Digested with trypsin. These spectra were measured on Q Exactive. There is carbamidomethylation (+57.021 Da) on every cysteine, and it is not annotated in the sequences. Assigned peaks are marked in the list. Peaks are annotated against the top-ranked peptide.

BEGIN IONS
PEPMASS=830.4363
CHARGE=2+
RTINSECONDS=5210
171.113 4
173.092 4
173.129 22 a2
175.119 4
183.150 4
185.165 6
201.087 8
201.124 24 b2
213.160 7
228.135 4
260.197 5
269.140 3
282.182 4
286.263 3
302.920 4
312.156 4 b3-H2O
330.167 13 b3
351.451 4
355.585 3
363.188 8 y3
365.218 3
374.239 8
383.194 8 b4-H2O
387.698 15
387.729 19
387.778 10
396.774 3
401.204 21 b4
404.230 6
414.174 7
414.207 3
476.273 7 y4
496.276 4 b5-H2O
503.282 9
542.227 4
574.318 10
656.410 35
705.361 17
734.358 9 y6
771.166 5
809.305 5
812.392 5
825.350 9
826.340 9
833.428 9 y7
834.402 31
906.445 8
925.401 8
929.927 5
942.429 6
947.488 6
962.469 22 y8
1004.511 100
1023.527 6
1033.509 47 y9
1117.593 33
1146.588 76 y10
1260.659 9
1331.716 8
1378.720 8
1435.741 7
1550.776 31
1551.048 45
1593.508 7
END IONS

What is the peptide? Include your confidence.
SLEAILAEVEELSEK, almost certain, 99%
Probable co-eluting peptide: NNNAQEATVIGGGFIGLEMAENLK (3+), giving y2 (260.197), y3 (374.239), b4 (414.174), y4 (503.282), y5 (574.318), y6 (705.361), y7 (834.402), b9 (942.429), y8 (947.488), y9 (1004.511), y10 (1117.593)